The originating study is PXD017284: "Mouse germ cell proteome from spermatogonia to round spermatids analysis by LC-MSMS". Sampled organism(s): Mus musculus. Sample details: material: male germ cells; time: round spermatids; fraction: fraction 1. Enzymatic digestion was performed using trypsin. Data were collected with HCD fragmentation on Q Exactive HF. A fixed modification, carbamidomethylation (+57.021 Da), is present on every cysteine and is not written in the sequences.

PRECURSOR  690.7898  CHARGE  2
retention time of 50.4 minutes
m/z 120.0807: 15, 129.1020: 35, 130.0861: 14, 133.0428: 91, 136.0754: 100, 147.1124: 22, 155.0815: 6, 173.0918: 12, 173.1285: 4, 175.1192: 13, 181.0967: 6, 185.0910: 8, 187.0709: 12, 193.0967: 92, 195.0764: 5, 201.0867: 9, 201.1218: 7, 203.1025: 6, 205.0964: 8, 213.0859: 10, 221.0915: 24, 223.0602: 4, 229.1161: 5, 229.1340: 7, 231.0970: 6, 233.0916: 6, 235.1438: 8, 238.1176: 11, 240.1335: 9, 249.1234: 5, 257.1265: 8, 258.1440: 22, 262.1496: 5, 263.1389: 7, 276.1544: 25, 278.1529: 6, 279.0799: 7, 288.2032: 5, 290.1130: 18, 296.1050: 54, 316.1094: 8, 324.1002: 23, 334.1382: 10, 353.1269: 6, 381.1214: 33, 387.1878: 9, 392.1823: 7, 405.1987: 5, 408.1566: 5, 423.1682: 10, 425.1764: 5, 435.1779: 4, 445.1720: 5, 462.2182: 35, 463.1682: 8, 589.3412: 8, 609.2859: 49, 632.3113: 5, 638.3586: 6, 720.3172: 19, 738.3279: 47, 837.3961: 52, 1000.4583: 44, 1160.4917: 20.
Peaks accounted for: imm F 120.08 | y1-H2O 129.10 | y1-NH3 130.09 | imm C(cam) 133.04 | imm Y 136.08 | y1 147.11 | internal-GE 187.07 | a2 193.10 | internal-VE-CO 201.12 | internal-FG 205.10 | b2 221.09 | internal-VE 229.12 | internal-YV-CO 235.14 | y2-H2O 258.14 | internal-YV 263.14 | y2 276.15 | internal-YC-CO 296.11 | internal-YC 324.10 | internal-EFG 334.14 | a3 353.13 | b3 381.12 | y3-H2O 387.19 | internal-YVE 392.18 | y3 405.20 | internal-CYV 423.17 | y4 462.22 | y5 609.29 | y6-H2O 720.32 | y6 738.33 | y7 837.40 | y8 1000.46 | y9 1160.49
Possible identities:
* GYCYVEFGEEK (prob. 0.99)
Modified residues: only the fixed ones | Elemental formula: C62H85N13O21S | Calculated mass: 1379.5704 Da | Explained intensity: 80% | Protein match: Spliceosome associated factor 3, U4/U6 recycling protein (Sart3, Q9JLI8) | Position in protein: 747-757 | Organism: Mus musculus | Neutral mass: 1379.565 Da